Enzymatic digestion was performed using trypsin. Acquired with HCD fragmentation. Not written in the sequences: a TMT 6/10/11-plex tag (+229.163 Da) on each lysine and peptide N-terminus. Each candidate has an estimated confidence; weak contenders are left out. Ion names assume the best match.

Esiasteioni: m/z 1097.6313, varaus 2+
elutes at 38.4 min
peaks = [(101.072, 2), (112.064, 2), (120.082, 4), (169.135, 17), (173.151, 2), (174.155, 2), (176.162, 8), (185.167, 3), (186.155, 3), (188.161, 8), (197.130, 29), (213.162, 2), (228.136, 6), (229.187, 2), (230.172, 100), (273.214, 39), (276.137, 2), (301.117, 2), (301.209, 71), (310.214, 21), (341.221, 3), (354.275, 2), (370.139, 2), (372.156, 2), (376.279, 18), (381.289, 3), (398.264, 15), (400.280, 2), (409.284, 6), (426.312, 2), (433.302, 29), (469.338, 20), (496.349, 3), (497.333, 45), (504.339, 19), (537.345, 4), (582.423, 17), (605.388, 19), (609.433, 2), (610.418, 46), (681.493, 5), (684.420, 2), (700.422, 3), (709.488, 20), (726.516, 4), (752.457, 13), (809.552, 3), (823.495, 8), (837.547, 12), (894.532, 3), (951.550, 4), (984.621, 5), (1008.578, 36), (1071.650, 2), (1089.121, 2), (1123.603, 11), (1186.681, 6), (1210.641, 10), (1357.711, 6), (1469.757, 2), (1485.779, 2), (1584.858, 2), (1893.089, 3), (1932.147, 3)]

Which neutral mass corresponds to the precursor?
Subtract 1.00728 from the m/z and multiply the result by 2: 2193.248 Da.

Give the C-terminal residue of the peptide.
Lysine, i.e. K.

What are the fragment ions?
101.07 imm. Q, 120.08 imm. F, 169.14 int PV-CO, 185.17 int VI-CO, 197.13 int PV, 213.16 int VI, 228.14 int VQ, 230.17 intact tag, 273.21 a1, 276.14 int QF, 301.12 int N(+0.98)GGA, 301.21 b1, 310.21 int PVI, 341.22 int IVQ, 376.28 y1, 398.26 b2, 409.28 int PVIV, 433.30 y2, 469.34 a3, 497.33 b3, 504.34 y3, 537.35 int PVIVQ, 582.42 a4, 605.39 y4, 610.42 b4, 681.49 a5, 684.42 int PVIVQF, 709.49 b5, 752.46 y5, 809.55 a6, 823.50 y6, 837.55 b6, 894.53 y7, 951.55 y8, 984.62 b7, 1008.58 y9, 1071.65 b8, 1089.12 parent-NH3++, 1123.60 y10, 1186.68 b9, 1210.64 y11, 1357.71 y12, 1485.78 y13

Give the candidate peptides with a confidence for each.
APVIVQFSN(+0.98)GGAAFTAGK
Estimated confidence: very high
Alternative assignments: none in contention